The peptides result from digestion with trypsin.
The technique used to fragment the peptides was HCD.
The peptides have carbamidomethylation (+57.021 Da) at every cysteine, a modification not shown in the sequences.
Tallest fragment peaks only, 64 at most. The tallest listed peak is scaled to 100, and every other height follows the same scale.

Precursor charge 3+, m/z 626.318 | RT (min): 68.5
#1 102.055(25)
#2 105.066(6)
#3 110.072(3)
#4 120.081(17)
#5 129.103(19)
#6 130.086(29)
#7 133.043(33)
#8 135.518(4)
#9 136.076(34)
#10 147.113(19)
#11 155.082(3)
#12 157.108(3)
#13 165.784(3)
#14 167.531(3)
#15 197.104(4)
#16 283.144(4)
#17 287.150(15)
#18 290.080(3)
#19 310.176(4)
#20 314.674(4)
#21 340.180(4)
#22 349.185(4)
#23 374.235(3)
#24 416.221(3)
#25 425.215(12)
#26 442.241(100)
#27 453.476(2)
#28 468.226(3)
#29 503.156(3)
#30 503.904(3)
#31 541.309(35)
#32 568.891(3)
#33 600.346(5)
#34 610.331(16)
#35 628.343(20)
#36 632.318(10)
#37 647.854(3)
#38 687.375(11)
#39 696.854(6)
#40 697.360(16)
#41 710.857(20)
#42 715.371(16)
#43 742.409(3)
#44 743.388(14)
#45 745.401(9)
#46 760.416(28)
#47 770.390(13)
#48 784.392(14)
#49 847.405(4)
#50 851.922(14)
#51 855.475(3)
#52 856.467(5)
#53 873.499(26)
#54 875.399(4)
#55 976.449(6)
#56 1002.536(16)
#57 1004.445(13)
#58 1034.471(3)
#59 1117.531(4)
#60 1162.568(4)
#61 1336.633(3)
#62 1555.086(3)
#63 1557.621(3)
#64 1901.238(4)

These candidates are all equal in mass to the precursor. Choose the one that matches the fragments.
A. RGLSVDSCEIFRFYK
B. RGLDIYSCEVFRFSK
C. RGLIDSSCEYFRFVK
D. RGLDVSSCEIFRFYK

RGLDVSSCEIFRFYK, labeled D.

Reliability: confident, 99%
Ion assignments: y1 (147.113); y2 (310.176); y5 (760.416); y6 (873.499); y7 (1002.536); y8 (1162.568); y10 (1336.633); b4 (442.241); b5 (541.309); b6 (628.343); b6++ (314.674); b7 (715.371); b8 (875.399); b9 (1004.445); b10 (1117.531); b12++ (710.857); b13++ (784.392); y1-H2O (129.103); y1-NH3 (130.086); y5-NH3 (743.388); y6-NH3 (856.467); y14-H2O++ (851.922); b2-NH3 (197.104); b4-NH3 (425.215); b6-H2O (610.331); b7-H2O (697.360); b7-H2O++ (349.185); a6 (600.346); a7 (687.375); a8 (847.405); a9 (976.449); int CE (290.080); Imm-E (102.055); Imm-F (120.081); Imm-C(cam) (133.043); Imm-Y (136.076)